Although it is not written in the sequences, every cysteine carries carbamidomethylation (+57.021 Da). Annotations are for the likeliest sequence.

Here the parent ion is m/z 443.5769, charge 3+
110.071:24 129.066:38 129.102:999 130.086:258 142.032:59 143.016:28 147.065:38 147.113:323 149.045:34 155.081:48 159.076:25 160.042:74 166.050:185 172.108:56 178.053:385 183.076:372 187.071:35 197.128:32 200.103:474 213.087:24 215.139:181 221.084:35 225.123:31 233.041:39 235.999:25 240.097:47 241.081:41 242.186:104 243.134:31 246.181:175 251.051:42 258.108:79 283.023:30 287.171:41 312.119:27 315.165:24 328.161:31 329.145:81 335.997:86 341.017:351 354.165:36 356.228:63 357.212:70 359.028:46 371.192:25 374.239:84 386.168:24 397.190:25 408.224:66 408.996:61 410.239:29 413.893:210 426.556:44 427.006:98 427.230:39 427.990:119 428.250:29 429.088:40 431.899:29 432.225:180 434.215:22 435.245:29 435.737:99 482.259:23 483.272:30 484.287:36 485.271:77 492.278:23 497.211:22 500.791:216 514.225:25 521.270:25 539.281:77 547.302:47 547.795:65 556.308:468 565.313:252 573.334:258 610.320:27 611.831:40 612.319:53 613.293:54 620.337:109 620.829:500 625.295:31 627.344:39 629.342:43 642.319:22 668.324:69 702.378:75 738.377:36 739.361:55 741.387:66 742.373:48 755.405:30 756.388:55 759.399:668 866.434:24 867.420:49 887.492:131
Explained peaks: 147.113 [y1] | 246.181 [y2] | 374.239 [y3] | 573.334 [y5] | 287.171 [y5++] | 702.378 [y6] | 759.399 [y7] | 887.492 [y8] | 500.791 [y9++] | 565.313 [y10++] | 629.342 [y11++] | 200.103 [b2] | 329.145 [b3] | 627.344 [b6] | 756.388 [b7] | 129.102 [y1-H2O] | 130.086 [y1-NH3] | 356.228 [y3-H2O] | 357.212 [y3-NH3] | 484.287 [y4-H2O] | 485.271 [y4-NH3] | 556.308 [y5-NH3] | 741.387 [y7-H2O] | 742.373 [y7-NH3] | 435.245 [y8-H2O++] | 435.737 [y8-NH3++] | 492.278 [y9-NH3++] | 620.337 [y11-H2O++] | 620.829 [y11-NH3++] | 183.076 [b2-NH3] | 312.119 [b3-NH3] | 610.320 [b6-NH3] | 738.377 [b7-H2O] | 739.361 [b7-NH3] | 172.108 [a2] | 159.076 [GE-CO internal] | 187.071 [GE internal] | 215.139 [EL-CO internal] | 225.123 [EL-H2O internal] | 240.097 [QE-H2O internal] | 242.186 [LK internal] | 243.134 [EL internal] | 258.108 [QE internal] | 315.165 [KGE internal] | 328.161 [AQQ internal] | 371.192 [QEL internal] | 386.168 [GEAQ internal] | 427.230 [AQQV internal] | 428.250 [ELKG internal]
First choice: AQELKGEAQQVK (prob. 0.50) / AQEIKGEAQQVK (prob. 0.50)
I/L variants: identical fragment masses.
Neutral mass: 1327.709 Da

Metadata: Recorded for this sample: material: biological traces on historical clothing; extract: SDS-PAGE single band, trypsin digest. The digest was prepared with trypsin. The mass spectrometer was Orbitrap Astral.